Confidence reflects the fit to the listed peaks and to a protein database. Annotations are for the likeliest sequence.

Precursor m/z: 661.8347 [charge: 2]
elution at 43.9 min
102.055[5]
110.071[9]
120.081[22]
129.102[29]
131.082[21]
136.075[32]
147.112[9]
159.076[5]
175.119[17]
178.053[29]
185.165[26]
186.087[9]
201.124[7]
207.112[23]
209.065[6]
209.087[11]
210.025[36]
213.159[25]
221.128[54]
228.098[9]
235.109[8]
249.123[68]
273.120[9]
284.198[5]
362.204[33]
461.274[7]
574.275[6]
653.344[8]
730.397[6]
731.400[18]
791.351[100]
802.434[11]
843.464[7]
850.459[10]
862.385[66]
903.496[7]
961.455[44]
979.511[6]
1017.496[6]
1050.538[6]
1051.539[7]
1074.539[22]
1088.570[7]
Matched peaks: 791.351 -> y7; 249.123 -> b2; 862.385 -> y8; 221.128 -> a2; 961.455 -> y9; 362.204 -> b3; 185.165 -> internal-LV-CO; 213.159 -> internal-LV; 120.081 -> immonium F; 1074.539 -> y10; 175.119 -> y1; 461.274 -> b4; 102.055 -> immonium E; 284.198 -> internal-LVA
Best candidate: TFLVAPSSSEER, fairly confident, 90%
Modified residues: none
Molecular formula: C57H91N15O21
Calculated mass: 1321.6514 Da
Bond coverage: 5 of 11
Protein match: Tryptophan synthase alpha chain (trpA, A0A9R0NUF0)
Protein positions: 149-160
Precursor neutral mass: 1321.655 Da
Residues the ladder does not order: T1-F2, P6-E11

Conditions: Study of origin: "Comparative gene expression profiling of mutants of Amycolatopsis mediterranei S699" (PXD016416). The sample comes from Amycolatopsis mediterranei S699. Conditions of this sample: material: cells. Protease: trypsin. Note that the instrument was Q Exactive.